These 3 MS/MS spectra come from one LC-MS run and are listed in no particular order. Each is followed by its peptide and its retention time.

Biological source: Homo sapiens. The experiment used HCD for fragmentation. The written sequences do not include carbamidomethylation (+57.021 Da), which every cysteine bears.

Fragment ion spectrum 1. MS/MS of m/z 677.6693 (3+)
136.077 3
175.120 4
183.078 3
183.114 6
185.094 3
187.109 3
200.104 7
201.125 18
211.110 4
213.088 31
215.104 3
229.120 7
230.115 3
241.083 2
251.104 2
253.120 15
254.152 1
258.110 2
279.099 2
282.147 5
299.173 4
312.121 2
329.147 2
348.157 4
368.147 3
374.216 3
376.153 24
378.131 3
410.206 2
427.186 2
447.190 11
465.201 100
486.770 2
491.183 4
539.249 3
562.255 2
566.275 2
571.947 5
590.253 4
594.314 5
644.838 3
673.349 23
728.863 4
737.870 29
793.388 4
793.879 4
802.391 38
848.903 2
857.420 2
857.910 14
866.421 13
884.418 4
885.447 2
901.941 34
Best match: EVAQEEGTSQALREEAQR
Assignment confidence: 99%
Assignments: 175.120 is y1, 200.104 is int. AQ, 201.125 is a2, 211.110 is b2-H2O, 229.120 is b2, 230.115 is int. QE-CO, 258.110 is int. QE, 282.147 is b3-H2O, 299.173 is int. VAQ, 329.147 is int. AQE, 374.216 is y3, 410.206 is b4-H2O, 486.770 is y8++, 539.249 is b5-H2O, 594.314 is y10++, 644.838 is y11++, 673.349 is y12++, 728.863 is y13-H2O++, 737.870 is y13++, 793.388 is y14-H2O++, 793.879 is y14-NH3++, 802.391 is y14++, 857.420 is y15-H2O++, 857.910 is y15-NH3++, 866.421 is y15++, 901.941 is y16++
Recorded at 31.7 min

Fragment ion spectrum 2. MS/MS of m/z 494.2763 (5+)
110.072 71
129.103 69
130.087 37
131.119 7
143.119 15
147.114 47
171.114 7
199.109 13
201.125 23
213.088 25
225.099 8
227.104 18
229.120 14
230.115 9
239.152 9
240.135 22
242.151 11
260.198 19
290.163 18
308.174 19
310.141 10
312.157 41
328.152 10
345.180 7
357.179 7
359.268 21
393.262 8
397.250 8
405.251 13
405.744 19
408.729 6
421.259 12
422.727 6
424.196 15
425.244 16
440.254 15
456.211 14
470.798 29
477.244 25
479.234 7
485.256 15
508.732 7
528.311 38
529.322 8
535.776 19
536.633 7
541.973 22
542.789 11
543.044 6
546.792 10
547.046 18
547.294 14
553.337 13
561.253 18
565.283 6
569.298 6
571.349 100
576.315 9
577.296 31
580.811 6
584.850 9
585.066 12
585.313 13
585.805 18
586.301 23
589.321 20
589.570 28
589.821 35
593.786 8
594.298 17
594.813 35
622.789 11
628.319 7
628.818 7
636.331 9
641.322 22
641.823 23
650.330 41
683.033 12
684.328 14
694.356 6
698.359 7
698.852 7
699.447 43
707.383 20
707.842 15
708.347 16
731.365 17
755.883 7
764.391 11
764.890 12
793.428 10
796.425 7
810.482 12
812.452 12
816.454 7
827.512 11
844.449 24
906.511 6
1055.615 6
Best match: LGIHSAQHPETQLDLQKPDVIK
Assignment confidence: 99%
Assignments: 110.072 is immonium H, 129.103 is y1-H2O, 130.087 is y1-NH3, 143.119 is a2, 147.114 is y1, 171.114 is b2, 199.109 is int. PE-CO, 201.125 is int. LD-CO, 213.088 is int. PD, 225.099 is int. HS, 227.104 is int. PE, 229.120 is int. LD, 230.115 is int. TQ, 242.151 is int. QL, 260.198 is y2, 308.174 is int. GIH, 310.141 is int. PET-H2O, 312.157 is int. PDV, 328.152 is int. PET, 357.179 is int. QLD, 359.268 is y3, 393.262 is a4, 405.251 is y7-H2O++, 405.744 is y7-NH3++, 421.259 is b4, 422.727 is b8++, 424.196 is int. HSAQ, 425.244 is int. PDVI, 440.254 is int. KPDV, 456.211 is int. PETQ, 470.798 is y8++, 528.311 is y9++, 535.776 is b10++, 541.973 is y14+++, 553.337 is y5-H2O, 569.298 is int. PETQL, 571.349 is y5, 577.296 is b11-H2O++, 584.850 is y10++, 586.301 is b11++, 641.322 is b12-H2O++, 641.823 is b12-NH3++, 650.330 is b12++, 683.033 is y18+++, 684.328 is int. PETQLD, 698.359 is b13-NH3++, 699.447 is y6, 707.383 is b7, 764.391 is b14++, 764.890 is b14++ iso1, 810.482 is y7-NH3, 812.452 is y14++, 816.454 is a8, 827.512 is y7, 844.449 is b8, 1055.615 is y9
Recorded at 39.1 min

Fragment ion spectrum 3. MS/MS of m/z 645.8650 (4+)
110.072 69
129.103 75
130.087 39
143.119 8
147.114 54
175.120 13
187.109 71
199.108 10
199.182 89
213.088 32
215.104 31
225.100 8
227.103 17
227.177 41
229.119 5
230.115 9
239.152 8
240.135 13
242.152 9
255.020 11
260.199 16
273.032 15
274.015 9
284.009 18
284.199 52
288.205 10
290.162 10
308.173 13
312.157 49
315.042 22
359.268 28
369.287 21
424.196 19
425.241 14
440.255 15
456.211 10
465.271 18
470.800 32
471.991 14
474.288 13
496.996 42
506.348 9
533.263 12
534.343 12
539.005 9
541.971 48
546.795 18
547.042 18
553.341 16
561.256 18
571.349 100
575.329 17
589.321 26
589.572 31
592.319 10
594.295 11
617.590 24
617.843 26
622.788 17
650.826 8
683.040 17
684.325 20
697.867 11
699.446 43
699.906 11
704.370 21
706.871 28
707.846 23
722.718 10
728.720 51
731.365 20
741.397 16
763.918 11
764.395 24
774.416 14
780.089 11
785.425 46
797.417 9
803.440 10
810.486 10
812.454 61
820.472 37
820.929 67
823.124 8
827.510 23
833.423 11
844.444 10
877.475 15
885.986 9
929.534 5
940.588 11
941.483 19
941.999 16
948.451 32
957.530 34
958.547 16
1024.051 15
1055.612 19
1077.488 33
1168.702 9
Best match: LLGIHSAQHPETQLDLQKPDVIK
Assignment confidence: 99%
Assignments: 110.072 is immonium H, 129.103 is y1-H2O, 130.087 is y1-NH3, 147.114 is y1, 187.109 is int. DV-CO, 199.108 is int. PE-CO, 199.182 is a2, 213.088 is int. PD, 215.104 is int. DV, 225.100 is int. HS, 227.103 is int. PE, 227.177 is b2, 229.119 is int. LD, 230.115 is int. TQ, 242.152 is int. QL, 260.199 is y2, 284.199 is b3, 308.173 is int. GIH, 312.157 is int. PDV, 359.268 is y3, 424.196 is int. HSAQ, 425.241 is int. PDVI, 440.255 is int. KPDV, 456.211 is int. PETQ, 470.800 is y8++, 474.288 is y4, 506.348 is a5, 534.343 is b5, 541.971 is y14+++, 553.341 is y5-H2O, 571.349 is y5, 589.321 is y21++++, 589.572 is y21++++ iso1, 592.319 is b11++, 617.590 is y22++++, 617.843 is y22++++ iso1, 683.040 is y18+++, 684.325 is int. PETQLD, 697.867 is b13-H2O++, 699.446 is y6, 706.871 is b13++, 728.720 is y19+++, 741.397 is b20+++, 763.918 is y13++, 774.416 is b21+++, 785.425 is y21+++, 803.440 is b8-NH3, 810.486 is y7-NH3, 812.454 is y14++, 820.472 is b8, 820.929 is b15++, 823.124 is y22+++, 827.510 is y7, 877.475 is b16++, 929.534 is a9, 940.588 is y8, 957.530 is b9, 1024.051 is y18++, 1055.612 is y9, 1168.702 is y10
Recorded at 41.9 min